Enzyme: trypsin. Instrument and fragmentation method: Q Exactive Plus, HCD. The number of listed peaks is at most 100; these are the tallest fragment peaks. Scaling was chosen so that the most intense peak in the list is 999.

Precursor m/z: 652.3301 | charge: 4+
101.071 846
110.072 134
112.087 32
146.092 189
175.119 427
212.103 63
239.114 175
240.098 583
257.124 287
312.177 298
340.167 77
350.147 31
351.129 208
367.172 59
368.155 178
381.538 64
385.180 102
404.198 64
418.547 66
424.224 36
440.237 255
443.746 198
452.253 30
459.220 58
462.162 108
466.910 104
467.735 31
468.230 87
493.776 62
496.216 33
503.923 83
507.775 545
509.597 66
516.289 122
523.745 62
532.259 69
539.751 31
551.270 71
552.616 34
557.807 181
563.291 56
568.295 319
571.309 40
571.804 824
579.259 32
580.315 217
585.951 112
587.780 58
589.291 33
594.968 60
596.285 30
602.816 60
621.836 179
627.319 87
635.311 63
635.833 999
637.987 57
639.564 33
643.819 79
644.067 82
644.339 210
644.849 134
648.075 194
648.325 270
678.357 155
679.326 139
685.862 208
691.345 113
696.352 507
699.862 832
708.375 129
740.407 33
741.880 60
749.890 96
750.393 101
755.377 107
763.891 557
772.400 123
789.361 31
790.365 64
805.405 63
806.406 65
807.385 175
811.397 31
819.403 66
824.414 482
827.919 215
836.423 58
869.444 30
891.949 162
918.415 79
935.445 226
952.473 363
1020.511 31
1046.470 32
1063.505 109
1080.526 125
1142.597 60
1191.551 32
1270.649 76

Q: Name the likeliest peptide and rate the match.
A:
- (+229.16)-LREEEQQQQQQQQQQQHR [99%]

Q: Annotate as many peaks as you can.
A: 635.833: b8++, 101.071: immonium Q, 699.862: b9++, 571.804: b7++, 763.891: b10++, 507.775: b6++, 696.352: y5, 824.414: y6, 175.119: y1, 952.473: y7, 568.295: y4, 312.177: y2, 257.124: int(QQ), 648.325: precursor-NH3++++ isotope, 440.237: y3, 935.445: y7-NH3, 827.919: b11++, 443.746: b5++, 648.075: precursor-NH3++++, 807.385: y6-NH3, 891.949: b12++, 679.326: y5-NH3, 110.072: immonium H, 1080.526: y8, 691.345: b9-NH3++, 1063.505: y8-NH3, 755.377: b10-NH3++, 385.180: int(QQQ), 468.230: y7-NH3++, 627.319: b8-NH3++, 340.167: y5-NH3++, 1270.649: b8, 551.270: y4-NH3, 532.259: y8-NH3++, 819.403: b11-NH3++, 404.198: y6-NH3++, 1142.597: b7, 563.291: b7-NH3++, 740.407: b4-NH3, 1191.551: y9-NH3, 112.087: immonium R-NH3, 811.397: b17+++, 596.285: y9-NH3++

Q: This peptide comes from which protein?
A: Inner nuclear membrane protein Man1 (Lemd3, Q9WU40), residues 47 to 64.

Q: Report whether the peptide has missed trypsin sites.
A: 1, located after R2.